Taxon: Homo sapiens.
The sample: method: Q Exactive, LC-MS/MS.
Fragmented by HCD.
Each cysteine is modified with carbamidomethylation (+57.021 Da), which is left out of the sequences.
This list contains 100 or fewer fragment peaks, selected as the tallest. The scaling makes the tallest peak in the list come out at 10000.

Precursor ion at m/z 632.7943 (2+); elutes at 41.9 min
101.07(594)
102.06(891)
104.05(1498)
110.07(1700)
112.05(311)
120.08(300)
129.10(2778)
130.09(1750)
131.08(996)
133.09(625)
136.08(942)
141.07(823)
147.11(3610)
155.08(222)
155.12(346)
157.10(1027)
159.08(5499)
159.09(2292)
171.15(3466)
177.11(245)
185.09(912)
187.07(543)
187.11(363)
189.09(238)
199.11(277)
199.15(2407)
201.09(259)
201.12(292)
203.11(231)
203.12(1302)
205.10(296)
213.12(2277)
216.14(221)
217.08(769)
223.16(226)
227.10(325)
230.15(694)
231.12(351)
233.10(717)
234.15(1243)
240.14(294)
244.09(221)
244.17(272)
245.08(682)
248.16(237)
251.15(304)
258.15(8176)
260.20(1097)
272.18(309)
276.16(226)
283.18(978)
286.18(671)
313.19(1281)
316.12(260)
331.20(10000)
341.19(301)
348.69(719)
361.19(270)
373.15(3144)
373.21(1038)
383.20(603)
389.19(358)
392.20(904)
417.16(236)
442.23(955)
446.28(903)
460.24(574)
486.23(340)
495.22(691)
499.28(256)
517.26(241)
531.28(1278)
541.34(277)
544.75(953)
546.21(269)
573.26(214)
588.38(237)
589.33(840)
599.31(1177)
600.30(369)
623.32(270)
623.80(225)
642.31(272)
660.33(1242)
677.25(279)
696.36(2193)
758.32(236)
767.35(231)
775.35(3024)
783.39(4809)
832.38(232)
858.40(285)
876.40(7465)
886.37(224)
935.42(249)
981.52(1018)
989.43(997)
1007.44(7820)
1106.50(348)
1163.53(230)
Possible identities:
* TGVMTDEAEPSK (confident, 99%)
Modifications: none | Formula: C51H85N13O22S | Calculated monoisotopic mass: 1263.5653 Da | Protein: Delta(24)-sterol reductase (DHCR24, Q15392) | Protein positions: 281-292 | Organism: Homo sapiens | Observed mass: 1263.574 Da
Peak identities:
102.06	imm E
104.05	imm M
129.10	y1-H2O
130.09	y1-NH3
131.08	a2
141.07	b2-H2O
147.11	y1
157.10	internal GV
159.08	b2
185.09	internal PS
189.09	internal TD-CO
199.11	internal EP-CO
201.09	internal EA
203.12	internal VM-CO
205.10	internal MT-CO
216.14	y2-H2O
217.08	internal TD
227.10	internal EP
230.15	a3
231.12	internal VM
233.10	internal MT
234.15	y2
240.14	b3-H2O
245.08	internal DE
258.15	b3
313.19	y3-H2O
316.12	internal DEA
331.20	y3
361.19	a4
389.19	b4
417.16	internal TDEA
442.23	y4-H2O
460.24	y4
495.22	y9-H2O 2+
531.28	y5
544.75	y10-H2O 2+
573.26	y11-H2O 2+
642.31	y6-H2O
660.33	y6
758.32	y7-NH3
775.35	y7
876.40	y8
989.43	y9-H2O
1007.44	y9
1106.50	y10
1163.53	y11